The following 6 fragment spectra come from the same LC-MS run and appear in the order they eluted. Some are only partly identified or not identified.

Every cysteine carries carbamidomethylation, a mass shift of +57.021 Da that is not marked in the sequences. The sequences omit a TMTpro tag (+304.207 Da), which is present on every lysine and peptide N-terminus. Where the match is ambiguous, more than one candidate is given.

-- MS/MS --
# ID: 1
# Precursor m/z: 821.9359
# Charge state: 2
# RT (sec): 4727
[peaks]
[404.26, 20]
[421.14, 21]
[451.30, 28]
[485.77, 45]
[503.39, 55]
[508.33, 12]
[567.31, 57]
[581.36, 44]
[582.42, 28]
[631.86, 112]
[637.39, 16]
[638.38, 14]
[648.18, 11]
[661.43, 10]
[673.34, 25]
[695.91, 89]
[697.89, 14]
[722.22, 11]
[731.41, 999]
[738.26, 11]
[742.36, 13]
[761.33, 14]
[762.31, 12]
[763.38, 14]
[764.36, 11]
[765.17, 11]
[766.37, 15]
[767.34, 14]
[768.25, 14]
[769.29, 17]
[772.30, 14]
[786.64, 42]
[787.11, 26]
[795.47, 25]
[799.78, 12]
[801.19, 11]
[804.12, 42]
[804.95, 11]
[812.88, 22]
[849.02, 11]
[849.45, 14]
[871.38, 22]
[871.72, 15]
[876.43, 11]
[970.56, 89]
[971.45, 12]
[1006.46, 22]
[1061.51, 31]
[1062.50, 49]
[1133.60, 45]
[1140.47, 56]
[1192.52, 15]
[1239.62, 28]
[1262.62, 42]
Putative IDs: no confident match

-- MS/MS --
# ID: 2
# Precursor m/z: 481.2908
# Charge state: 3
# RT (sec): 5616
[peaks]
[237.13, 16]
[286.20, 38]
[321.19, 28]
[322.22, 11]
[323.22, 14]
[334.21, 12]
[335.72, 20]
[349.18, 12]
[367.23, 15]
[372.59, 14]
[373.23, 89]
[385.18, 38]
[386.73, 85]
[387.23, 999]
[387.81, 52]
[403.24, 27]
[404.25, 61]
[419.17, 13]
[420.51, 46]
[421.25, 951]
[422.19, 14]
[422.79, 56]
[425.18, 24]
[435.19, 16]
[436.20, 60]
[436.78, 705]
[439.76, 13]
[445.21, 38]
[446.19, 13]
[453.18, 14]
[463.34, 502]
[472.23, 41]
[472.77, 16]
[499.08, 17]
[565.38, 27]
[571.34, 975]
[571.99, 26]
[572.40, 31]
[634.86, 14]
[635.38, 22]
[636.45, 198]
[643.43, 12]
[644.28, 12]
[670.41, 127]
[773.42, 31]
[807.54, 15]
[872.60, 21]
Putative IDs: no peptide assigned

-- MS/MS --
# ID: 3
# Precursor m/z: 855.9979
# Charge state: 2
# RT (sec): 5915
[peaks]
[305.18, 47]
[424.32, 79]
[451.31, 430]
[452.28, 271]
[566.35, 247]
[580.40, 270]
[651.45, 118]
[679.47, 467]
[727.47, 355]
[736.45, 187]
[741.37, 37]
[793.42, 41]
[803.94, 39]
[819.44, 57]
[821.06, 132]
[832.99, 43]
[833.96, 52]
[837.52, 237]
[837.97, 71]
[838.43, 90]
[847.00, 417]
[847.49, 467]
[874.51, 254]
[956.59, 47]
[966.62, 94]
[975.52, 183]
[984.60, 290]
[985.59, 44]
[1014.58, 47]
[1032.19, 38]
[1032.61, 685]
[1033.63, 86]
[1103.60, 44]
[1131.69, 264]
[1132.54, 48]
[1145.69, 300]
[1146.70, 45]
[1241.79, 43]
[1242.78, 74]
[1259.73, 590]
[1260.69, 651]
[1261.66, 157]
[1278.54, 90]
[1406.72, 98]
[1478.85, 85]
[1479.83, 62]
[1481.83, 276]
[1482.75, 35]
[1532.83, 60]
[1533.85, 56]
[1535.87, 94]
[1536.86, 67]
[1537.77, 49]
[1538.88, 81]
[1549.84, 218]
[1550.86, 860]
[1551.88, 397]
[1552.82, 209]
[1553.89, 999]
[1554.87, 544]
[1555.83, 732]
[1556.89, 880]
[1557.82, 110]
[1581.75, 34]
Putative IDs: unknown

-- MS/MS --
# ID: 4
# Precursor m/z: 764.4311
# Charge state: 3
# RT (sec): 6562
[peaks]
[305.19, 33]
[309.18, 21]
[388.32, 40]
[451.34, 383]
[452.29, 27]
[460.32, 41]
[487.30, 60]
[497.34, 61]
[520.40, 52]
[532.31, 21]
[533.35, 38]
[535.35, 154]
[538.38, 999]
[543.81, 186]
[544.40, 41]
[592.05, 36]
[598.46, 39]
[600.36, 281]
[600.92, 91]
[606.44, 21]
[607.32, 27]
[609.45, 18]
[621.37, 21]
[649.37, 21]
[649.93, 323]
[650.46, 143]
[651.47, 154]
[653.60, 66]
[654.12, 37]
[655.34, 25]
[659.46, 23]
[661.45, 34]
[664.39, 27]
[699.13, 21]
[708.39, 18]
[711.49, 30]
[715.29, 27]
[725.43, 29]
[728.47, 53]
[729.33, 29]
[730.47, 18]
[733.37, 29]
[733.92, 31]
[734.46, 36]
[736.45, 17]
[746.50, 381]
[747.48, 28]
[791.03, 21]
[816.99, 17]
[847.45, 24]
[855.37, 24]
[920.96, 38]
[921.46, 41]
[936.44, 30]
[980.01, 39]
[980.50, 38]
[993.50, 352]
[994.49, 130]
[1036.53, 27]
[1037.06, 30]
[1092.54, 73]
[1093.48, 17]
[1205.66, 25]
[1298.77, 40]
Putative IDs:
1) LAAVAENLLVPLCDYGLR [80%]
Peak identities: y8 = 993.50 | b10 2+ = 649.93 | b9 2+ = 600.36 | b8 2+ = 543.81 | y8 iso1 = 994.49 | y9 = 1092.54 | b10 = 1298.77 | y10 = 1205.66 | b4 = 659.46 | a3 = 532.31 | y9 iso1 = 1093.48

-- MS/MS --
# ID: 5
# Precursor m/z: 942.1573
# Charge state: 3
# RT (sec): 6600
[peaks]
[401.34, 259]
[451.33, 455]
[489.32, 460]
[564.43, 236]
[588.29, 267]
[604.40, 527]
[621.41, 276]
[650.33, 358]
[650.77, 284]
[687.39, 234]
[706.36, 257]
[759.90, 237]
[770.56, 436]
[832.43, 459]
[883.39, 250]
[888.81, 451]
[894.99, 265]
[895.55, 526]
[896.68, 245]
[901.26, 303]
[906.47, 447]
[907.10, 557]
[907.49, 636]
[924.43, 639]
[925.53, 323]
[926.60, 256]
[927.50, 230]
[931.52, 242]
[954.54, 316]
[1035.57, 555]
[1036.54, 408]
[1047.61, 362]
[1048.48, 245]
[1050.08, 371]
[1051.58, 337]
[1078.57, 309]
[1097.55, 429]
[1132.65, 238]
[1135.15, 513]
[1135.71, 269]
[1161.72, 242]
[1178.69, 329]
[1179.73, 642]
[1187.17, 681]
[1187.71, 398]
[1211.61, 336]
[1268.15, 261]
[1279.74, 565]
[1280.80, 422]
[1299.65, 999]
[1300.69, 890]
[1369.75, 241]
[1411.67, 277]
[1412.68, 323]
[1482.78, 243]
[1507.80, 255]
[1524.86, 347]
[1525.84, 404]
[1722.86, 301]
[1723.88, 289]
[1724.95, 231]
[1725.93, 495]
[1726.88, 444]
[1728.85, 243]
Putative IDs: unidentified

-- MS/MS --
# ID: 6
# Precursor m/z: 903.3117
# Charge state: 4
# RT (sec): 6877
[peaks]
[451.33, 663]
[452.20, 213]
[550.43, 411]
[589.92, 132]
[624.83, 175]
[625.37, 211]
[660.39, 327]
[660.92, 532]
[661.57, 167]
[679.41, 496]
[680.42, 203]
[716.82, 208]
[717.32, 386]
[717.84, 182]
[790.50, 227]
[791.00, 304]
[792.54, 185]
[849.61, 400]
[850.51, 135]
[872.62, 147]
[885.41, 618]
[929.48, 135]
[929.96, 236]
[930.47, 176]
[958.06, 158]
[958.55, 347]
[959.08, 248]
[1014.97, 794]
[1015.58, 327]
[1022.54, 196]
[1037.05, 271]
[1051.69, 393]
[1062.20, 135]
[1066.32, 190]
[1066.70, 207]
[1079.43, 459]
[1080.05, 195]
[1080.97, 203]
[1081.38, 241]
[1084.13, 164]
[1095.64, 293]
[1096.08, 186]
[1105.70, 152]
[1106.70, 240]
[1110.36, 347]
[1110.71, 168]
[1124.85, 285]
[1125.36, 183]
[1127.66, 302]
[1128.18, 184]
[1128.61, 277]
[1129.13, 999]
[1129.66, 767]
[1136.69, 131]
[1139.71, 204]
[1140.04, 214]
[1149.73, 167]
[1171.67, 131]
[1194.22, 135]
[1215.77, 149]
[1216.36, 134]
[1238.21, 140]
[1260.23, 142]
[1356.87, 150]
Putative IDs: unidentified

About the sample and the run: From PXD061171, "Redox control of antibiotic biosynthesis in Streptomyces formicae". Source organism: Streptomyces formicae. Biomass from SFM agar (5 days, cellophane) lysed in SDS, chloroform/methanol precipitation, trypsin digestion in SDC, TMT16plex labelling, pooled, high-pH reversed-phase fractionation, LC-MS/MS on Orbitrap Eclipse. Experimental condition: material: whole-cell biomass; medium: SFM agar; time: 5 days growth. For digestion, trypsin was used. Fragmentation: CID; instrument: Orbitrap Eclipse. The fragment scans are low resolution (about ±0.5 m/z).